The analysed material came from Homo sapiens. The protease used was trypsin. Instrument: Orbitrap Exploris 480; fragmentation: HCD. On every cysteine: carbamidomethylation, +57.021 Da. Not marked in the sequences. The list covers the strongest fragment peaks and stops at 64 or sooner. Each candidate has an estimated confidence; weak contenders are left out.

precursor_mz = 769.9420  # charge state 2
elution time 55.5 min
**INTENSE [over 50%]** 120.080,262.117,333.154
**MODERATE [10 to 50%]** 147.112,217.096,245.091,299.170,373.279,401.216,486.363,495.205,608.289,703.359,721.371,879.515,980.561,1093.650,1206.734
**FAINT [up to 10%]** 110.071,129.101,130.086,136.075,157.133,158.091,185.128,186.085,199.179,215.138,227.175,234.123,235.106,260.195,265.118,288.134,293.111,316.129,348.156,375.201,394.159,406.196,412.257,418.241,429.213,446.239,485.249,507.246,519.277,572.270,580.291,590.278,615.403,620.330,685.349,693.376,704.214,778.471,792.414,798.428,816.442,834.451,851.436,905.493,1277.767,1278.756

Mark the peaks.
120.080 (imm F); 129.101 (y_1-H2O); 130.086 (y_1-NH3); 136.075 (imm Y); 147.112 (y_1); 157.133 (int. AL-CO); 158.091 (int. NA-CO); 185.128 (int. AL); 186.085 (int. NA); 199.179 (int. LI-CO); 215.138 (int. IT); 227.175 (int. LI); 234.123 (a_2); 245.091 (b_2-NH3); 260.195 (y_2); 262.117 (b_2); 265.118 (int. TY); 293.111 (int. YE); 299.170 (int. NAL); 316.129 (b_3-NH3); 333.154 (b_3); 373.279 (y_3); 394.159 (int. TYE); 406.196 (int. YEI); 412.257 (int. NALI); 418.241 (a_4); 429.213 (b_4-NH3); 446.239 (b_4); 486.363 (y_4); 495.205 (int. TTYE); 507.246 (int. TYEI); 519.277 (int. YEIL); 615.403 (y_5); 778.471 (y_6); 879.515 (y_7); 980.561 (y_8); 1093.650 (y_9); 1206.734 (y_10); 1277.767 (y_11)

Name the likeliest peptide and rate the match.
FNALITTYEILLK (confidence 0.99)

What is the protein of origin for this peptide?
Chromodomain-helicase-DNA-binding protein 2 (CHD2, O14647), residues 589 to 601.

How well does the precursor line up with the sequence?
Referenced to the computed m/z of 769.9451, the error is -4.0 ppm.